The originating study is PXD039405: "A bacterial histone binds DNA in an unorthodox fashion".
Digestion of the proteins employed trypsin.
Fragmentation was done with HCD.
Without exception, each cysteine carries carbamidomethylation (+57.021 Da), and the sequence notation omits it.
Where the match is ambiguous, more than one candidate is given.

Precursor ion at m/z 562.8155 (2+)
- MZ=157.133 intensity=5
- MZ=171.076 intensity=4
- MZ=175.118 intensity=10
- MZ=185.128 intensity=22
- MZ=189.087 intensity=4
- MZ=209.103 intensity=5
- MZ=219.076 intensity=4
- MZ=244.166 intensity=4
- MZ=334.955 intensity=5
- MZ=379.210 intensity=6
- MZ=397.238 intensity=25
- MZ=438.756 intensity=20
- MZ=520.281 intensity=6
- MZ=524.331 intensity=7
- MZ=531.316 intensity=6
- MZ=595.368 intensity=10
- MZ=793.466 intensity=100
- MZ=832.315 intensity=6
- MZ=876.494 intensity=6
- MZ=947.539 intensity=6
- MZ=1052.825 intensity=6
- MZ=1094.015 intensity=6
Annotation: a2 (157.13) | y1 (175.12) | b2 (185.13) | int. AH (209.10) | y7(2+) (397.24) | y4 (524.33) | y5 (595.37) | y7 (793.47) | y9-CH4SO (947.54)
Suggested sequence: IAM[+15.9949]PTAHLVR
Probability correct: 0.99
PTMs: oxidation on M3
Monoisotopic mass: 1123.6172 Da
Precursor mass error: -0.7 ppm
Species: Bdellovibrio bacteriovorus
Observed mass: 1123.616 Da
Residues the ladder does not order: I1-A2, P4-T5, H7-V9